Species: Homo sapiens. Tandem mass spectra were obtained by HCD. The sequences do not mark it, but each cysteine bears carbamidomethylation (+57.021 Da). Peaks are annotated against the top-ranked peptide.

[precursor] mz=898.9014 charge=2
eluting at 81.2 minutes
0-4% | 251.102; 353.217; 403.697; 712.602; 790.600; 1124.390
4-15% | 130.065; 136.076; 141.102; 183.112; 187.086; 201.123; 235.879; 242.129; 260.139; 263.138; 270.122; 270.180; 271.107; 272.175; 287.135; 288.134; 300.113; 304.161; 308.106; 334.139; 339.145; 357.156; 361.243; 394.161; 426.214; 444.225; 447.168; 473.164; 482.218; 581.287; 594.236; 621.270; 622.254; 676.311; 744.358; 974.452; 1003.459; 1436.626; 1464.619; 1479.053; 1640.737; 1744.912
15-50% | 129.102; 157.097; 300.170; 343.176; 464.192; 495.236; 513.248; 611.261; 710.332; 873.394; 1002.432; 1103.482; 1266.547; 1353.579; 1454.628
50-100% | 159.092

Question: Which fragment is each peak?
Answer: 304.161 [y2+ +RE], 464.192 [y3+ +C], 611.261 [y4+ +F], 710.332 [y5+ +V], 873.394 [y6+ +Y], 1002.432 [y7+ +E], 1103.482 [y8+ +T], 1266.547 [y9+ +Y], 1353.579 [y10+ +S], 1454.628 [y11+ +T], 157.097 [b1+ +(carb)-I], 343.176 [b2+ +W], 444.225 [b3+ +T], 287.135 [y2-NH3+], 447.168 [y3-NH3+], 594.236 [y4-NH3+], 1436.626 [y11-H2O+], 426.214 [b3-H2O+], 513.248 [b4-H2O+], 676.311 [b5-H2O+], 129.102 [a1+], 251.102 [int. SY], 260.139 [int. WT-CO], 263.138 [int. YV], 270.122 [int. WT-H2O], 288.134 [int. WT], 308.106 [int. FC], 394.161 [int. YTE], 136.076 [imm(Y)], 159.092 [imm(W)]

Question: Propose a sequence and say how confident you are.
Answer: (carb)-IWTSYTEYVFCRE
Reliability: 99%

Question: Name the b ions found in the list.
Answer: b1, b2 and b3.

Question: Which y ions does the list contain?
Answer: y2, y3, y4, y5, y6, y7, y8, y9, y10 and y11.

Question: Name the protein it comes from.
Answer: BTB/POZ domain-containing protein KCTD12 (KCTD12, Q96CX2), residues 313 to 325.